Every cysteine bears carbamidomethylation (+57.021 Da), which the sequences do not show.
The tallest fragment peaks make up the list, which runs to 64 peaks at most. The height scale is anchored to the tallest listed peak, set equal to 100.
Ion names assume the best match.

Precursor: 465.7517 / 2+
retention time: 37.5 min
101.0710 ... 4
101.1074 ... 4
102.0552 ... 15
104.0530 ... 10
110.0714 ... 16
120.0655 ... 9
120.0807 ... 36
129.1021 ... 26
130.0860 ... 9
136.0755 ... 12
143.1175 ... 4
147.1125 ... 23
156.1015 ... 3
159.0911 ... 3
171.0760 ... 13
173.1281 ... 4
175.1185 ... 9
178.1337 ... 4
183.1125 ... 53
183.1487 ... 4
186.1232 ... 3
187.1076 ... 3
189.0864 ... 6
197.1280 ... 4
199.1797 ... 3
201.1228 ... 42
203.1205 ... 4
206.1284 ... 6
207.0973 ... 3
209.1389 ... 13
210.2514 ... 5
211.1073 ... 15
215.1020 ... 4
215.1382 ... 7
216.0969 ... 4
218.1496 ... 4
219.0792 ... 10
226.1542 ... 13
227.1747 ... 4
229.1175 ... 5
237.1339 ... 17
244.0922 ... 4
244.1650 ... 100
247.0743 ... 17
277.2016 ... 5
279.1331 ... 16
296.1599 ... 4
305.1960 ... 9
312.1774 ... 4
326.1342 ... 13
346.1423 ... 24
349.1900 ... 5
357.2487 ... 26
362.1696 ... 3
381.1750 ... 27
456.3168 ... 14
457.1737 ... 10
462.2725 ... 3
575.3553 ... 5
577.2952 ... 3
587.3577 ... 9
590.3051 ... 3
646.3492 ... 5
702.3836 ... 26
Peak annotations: 147.1125 is y1 +K; 244.1650 is y2 +P; 357.2487 is y3 +L; 456.3168 is y4 +V; 587.3577 is y5 +M; 702.3836 is y6 +D; 229.1175 is b2 +EV; 129.1021 is y1-H2O; 130.0860 is y1-NH3; 226.1542 is y2-H2O; 211.1073 is b2-H2O; 326.1342 is b3-H2O; 457.1737 is b4-H2O; 102.0552 is a1; 201.1228 is a2; 187.1076 is internal-VD-CO; 215.1020 is internal-VD; 219.0792 is internal-DM-CO; 247.0743 is internal-DM; 346.1423 is internal-VDM; 101.1074 is Imm-K; 104.0530 is Imm-M
Candidate peptides:
1. EVDMVLPK, confident
Modifications: none
Calculated mass: 929.4892 Da
Mass error: -0.4 ppm
Explained intensity: 54%
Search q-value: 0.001
Protein: Metalloendopeptidase (LOC116308604, A0A6P8JEU5)
Order not shown by the fragments: E1-V2

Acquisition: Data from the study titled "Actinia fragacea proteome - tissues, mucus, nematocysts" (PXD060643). Sample organism: Actinia fragacea. Experimental condition: extract: SDT buffer protein extract, trypsin digest. The proteins had been digested by trypsin. Spectra from Q Exactive HF.